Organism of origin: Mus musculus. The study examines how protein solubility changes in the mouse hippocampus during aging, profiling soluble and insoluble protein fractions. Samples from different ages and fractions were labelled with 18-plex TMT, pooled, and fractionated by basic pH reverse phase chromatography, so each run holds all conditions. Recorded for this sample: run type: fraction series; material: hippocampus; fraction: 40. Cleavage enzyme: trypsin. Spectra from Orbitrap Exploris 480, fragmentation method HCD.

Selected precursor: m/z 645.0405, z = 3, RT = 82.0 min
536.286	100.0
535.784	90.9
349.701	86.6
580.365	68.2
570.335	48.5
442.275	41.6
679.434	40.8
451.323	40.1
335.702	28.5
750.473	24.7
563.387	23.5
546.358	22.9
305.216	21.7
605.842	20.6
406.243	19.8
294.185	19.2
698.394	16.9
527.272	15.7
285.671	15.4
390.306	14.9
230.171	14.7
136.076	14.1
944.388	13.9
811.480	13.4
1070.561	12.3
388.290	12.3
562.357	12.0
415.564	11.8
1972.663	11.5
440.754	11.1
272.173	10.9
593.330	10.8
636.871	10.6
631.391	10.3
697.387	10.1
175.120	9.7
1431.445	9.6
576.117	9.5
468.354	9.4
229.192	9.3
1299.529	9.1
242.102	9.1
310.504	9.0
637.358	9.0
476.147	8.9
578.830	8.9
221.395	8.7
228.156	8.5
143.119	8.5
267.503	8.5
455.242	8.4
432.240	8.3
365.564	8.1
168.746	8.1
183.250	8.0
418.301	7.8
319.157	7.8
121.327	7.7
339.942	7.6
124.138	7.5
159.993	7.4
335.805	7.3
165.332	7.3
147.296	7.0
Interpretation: [+304.2071]-HQQLSGDLAVEK[+304.2071] - 0.99
Modifications: a TMTpro tag on the N-terminus and a TMTpro tag on K12 | Formula: C72[13C]14H143N19[15N]4O26 | Mass error: +3.7 ppm | Explained intensity: 57% | Backbone bonds with an ion: 9 of 11 | Protein's organism: Mus musculus | Measured neutral mass: 1932.100 Da
Fragment ions: {"b2++": 285.671, "tag ion": 305.216, "b3++": 349.701, "b4++": 406.243, "b5-H2O++": 440.754, "b1+": 442.275, "y1+": 451.323, "b7-NH3++": 527.272, "b7++": 535.784, "b7++ isotope": 536.286, "y2-H2O+": 562.357, "b2+": 570.335, "y2+": 580.365, "y3+": 679.434, "b3+": 698.394, "y4+": 750.473, "b4+": 811.480, "b7+": 1070.561}